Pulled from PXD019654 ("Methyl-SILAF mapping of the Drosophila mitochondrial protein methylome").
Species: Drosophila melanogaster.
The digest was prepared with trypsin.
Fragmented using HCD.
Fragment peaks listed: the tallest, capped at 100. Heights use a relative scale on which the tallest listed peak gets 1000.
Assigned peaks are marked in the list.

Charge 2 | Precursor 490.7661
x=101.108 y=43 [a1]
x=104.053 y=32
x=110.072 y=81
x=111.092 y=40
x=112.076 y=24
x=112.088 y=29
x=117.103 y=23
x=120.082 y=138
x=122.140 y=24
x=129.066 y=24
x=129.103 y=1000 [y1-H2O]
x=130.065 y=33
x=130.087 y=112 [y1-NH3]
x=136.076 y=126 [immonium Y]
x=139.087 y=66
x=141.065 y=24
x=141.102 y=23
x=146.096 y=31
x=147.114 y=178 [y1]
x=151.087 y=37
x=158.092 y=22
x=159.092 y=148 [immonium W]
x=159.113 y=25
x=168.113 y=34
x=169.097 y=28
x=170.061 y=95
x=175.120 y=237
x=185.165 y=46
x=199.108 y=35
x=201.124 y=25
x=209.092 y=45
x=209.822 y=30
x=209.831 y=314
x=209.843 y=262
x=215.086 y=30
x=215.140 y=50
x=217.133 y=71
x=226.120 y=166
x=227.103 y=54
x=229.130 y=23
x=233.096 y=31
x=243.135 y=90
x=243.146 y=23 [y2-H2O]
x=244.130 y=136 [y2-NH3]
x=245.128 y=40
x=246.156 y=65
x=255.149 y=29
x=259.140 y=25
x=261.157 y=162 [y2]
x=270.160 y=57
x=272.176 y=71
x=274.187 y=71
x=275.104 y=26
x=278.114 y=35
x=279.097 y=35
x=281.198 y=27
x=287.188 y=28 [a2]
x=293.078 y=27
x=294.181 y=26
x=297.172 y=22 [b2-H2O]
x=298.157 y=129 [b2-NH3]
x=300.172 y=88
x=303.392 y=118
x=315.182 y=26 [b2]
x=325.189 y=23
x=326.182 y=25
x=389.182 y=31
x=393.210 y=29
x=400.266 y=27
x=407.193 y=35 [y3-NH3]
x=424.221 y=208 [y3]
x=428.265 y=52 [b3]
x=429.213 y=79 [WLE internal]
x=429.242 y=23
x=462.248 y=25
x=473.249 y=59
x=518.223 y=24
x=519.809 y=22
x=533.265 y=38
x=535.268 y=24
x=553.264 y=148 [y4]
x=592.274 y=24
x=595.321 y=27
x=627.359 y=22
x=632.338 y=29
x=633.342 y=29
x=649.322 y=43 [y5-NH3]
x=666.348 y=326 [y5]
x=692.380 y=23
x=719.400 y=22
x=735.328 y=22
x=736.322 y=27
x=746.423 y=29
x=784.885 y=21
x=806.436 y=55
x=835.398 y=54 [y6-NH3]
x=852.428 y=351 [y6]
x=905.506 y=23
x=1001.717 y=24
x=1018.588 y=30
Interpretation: KWLEYNK
How sure: near certain
PTMs: none
Chemical formula: C47H69N11O12
Mass error: +5.0 ppm
Explained intensity: 47%
Cleavages seen: 6 of 6
Taxon: Drosophila melanogaster
Neutral mass: 979.518 Da
Order not fixed by the main ion series: none